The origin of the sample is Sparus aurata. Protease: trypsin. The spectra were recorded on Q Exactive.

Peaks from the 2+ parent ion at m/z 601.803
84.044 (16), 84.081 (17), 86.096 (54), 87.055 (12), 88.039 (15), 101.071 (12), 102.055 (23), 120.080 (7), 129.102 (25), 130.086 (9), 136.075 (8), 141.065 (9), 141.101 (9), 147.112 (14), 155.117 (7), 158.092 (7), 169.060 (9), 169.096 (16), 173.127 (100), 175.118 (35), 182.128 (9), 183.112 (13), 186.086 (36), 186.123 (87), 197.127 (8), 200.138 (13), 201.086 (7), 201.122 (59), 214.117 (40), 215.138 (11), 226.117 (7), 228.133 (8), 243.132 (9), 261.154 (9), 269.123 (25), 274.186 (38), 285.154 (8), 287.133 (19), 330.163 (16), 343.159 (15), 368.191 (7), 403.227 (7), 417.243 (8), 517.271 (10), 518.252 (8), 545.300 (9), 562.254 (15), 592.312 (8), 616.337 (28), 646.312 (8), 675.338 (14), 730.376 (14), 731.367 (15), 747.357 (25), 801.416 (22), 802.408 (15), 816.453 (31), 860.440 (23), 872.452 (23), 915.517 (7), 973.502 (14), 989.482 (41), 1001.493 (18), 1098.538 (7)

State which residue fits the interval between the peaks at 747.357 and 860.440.
The difference is 113.083, which corresponds to leucine or isoleucine (L/I), residue mass 113.084.

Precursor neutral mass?
It comes to 1201.591 Da, via (m/z − 1.00728) × 2.

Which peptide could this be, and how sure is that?
NVELTQEDVR
Probability correct: 99%
Lower-ranked matches: -

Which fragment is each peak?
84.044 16 Imm-E-H2O
84.081 17 n/a
86.096 54 Imm-L/I
87.055 12 a1
88.039 15 Imm-D
101.071 12 Imm-Q
102.055 23 Imm-E
120.080 7 n/a
129.102 25 n/a
130.086 9 n/a
136.075 8 n/a
141.065 9 n/a
141.101 9 n/a
147.112 14 n/a
155.117 7 n/a
158.092 7 y1-NH3
169.060 9 n/a
169.096 16 n/a
173.127 100 n/a
175.118 35 y1
182.128 9 n/a
183.112 13 n/a
186.086 36 n/a
186.123 87 a2
197.127 8 n/a
200.138 13 n/a
201.086 7 n/a
201.122 59 n/a
214.117 40 b2
215.138 11 n/a
226.117 7 n/a
228.133 8 n/a
243.132 9 n/a
261.154 9 n/a
269.123 25 n/a
274.186 38 y2
285.154 8 n/a
287.133 19 n/a
330.163 16 n/a
343.159 15 b3
368.191 7 n/a
403.227 7 n/a
417.243 8 n/a
517.271 10 n/a
518.252 8 y4
545.300 9 n/a
562.254 15 n/a
592.312 8 n/a
616.337 28 n/a
646.312 8 y5
675.338 14 n/a
730.376 14 n/a
731.367 15 n/a
747.357 25 y6
801.416 22 n/a
802.408 15 n/a
816.453 31 n/a
860.440 23 y7
872.452 23 n/a
915.517 7 n/a
973.502 14 n/a
989.482 41 y8
1001.493 18 n/a
1098.538 7 n/a
Probably co-isolated: SLEAANAQLER (2+), giving 201.122 = b2, 330.163 = b3, 417.243 = y3, 545.300 = y4, 616.337 = y5, 730.376 = y6, 801.416 = y7, 872.452 = y8, 1001.493 = y9